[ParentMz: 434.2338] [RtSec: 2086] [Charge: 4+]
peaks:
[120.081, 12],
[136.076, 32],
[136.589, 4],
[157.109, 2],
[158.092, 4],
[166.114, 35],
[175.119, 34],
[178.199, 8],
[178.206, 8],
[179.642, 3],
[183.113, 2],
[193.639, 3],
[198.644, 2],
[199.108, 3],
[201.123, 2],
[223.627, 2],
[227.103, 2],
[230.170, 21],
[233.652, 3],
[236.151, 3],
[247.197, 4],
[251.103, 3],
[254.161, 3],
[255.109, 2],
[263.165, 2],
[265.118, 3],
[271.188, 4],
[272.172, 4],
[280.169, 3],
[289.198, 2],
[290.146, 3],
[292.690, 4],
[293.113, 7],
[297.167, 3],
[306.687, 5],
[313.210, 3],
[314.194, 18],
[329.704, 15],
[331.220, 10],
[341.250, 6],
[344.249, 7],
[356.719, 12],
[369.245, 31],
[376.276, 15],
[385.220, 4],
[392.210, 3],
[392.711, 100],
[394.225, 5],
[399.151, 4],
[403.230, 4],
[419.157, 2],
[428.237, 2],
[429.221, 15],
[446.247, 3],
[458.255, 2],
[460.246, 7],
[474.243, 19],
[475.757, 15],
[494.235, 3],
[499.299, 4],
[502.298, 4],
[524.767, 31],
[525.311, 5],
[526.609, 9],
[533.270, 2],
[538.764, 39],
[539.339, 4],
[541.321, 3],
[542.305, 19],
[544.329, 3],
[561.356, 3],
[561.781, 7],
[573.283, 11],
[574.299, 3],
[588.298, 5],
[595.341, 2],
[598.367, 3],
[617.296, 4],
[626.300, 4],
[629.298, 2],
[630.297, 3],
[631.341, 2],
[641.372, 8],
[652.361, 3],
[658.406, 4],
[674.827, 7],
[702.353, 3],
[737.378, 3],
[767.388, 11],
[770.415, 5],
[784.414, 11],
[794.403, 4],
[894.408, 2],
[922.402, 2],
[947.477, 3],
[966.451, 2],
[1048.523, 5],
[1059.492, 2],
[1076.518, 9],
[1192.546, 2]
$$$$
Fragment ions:
  175.119 y1 +R
  331.220 y2 +R
  166.114 y2^2
  446.247 y3 +D
  223.627 y3^2
  280.169 y4^2 +L
  658.406 y5 +V
  329.704 y5^2
  394.225 y6^2 +E
  475.757 y7^2 +Y
  533.270 y8^2 +D
  561.781 y9^2 +G
  626.300 y10^2 +E
  674.827 y11^2 +P
  193.639 b1^2 +[+229.1629]-R
  306.687 b3^2 +PE
  784.414 b5 +GD
  392.711 b5^2
  947.477 b6 +Y
  474.243 b6^2
  1076.518 b7 +E
  538.764 b7^2
  588.298 b8^2 +V
  702.353 b10^2 +LD
  157.109 y1-H2O
  158.092 y1-NH3
  313.210 y2-H2O
  314.194 y2-NH3
  428.237 y3-H2O
  429.221 y3-NH3
  541.321 y4-H2O
  542.305 y4-NH3
  641.372 y5-NH3
  770.415 y6-NH3
  385.220 y6-H2O^2
  617.296 y10-H2O^2
  233.652 b2-NH3^2
  595.341 b3-NH3
  652.361 b4-NH3
  767.388 b5-NH3
  1059.492 b7-NH3
  1048.523 a7
  199.108 int(PE-CO)
  227.103 int(PE)
  265.118 int(YE-CO)
  293.113 int(YE)
  399.151 int(PEGD)
  136.076 immonium Y
  230.170 whole tag
Candidate peptides:
1. [+229.1629]-RPEGDYEVLDRR (0.99)
Chemical formula: C71[13C]4H121N22[15N]O24
Calculated mass: 1732.9059 Da
Intensity explained: 66%
Cleavages seen: 11 of 11
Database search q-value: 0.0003
From protein: Golgb1 protein (Golgb1, B2RWW2)
Observed mass: 1732.906 Da
Order taken from the database: none

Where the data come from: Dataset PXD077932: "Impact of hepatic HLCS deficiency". Taxonomy: Mus musculus. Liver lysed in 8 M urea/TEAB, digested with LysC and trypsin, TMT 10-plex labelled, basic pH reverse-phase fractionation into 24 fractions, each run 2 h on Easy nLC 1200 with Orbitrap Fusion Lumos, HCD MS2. Sample conditions: run type: fraction series; material: liver; genotype: Hlcs floxed; time: 24 h fasted; tmt mix: eGFP-injected control and iCre-injected Hlcs liver knockout; fraction: 8. Cleaved with trypsin. Mass spectrometer Orbitrap Fusion Lumos, fragmentation HCD.